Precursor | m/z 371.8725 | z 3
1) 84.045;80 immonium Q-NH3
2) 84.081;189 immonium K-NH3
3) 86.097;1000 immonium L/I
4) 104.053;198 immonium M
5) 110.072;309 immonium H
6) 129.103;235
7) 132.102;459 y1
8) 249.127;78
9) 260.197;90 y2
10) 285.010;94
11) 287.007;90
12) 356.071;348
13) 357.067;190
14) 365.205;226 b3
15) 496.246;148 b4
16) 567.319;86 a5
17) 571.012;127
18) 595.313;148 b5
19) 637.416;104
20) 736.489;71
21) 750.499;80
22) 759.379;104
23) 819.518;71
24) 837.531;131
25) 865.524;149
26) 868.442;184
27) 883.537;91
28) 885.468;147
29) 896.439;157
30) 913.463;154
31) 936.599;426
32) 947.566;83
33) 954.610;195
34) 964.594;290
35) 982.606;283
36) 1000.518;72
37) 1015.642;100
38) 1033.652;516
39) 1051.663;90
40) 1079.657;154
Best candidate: ARHMVMQKL, 99%
Modified residues: none; Molecular formula: C47H84N16O11S2; Calculated mass: 1112.5947 Da; Mass error: +0.9 ppm; Backbone bonds with an ion: 5 of 8; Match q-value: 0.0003

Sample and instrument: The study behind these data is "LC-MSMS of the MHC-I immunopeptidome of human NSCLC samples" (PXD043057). The sample analysed here came from Homo sapiens. Digestion enzyme: none used. Measured on orbitrap.